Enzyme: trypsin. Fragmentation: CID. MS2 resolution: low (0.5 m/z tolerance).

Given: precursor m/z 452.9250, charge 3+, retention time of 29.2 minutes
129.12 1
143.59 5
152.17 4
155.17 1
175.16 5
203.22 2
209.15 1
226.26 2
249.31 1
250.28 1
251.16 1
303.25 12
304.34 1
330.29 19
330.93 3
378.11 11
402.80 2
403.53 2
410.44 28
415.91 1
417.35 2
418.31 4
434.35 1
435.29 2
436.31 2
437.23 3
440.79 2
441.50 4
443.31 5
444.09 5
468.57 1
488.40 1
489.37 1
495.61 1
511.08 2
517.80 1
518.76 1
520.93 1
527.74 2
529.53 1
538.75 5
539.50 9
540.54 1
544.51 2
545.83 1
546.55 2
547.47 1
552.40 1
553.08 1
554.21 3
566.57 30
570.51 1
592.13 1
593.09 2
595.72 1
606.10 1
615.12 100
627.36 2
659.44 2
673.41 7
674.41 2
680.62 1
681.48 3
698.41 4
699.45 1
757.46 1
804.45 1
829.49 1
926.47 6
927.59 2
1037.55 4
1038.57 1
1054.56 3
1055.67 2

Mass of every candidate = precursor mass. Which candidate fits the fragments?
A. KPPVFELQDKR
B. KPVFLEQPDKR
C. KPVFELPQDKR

The peptide is KPPVFELQDKR (A). b and y ions matched in the spectrum: 17 for A, 12 for B and 13 for C.

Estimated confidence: high
Interpreted peaks: 615.12 y10^2, 566.57 y9^2, 410.44 y10^3, 330.29 y5^2, 303.25 y2, 378.11 y9^3, 175.16 y1, 418.31 y3, 698.41 b6, 152.17 y2^2, 1037.55 b9-17, 1054.56 b9, 681.48 b6-17, 527.74 b9^2, 1055.67 b9 iso1, 1038.57 b9-17 iso1, 699.45 b6 iso1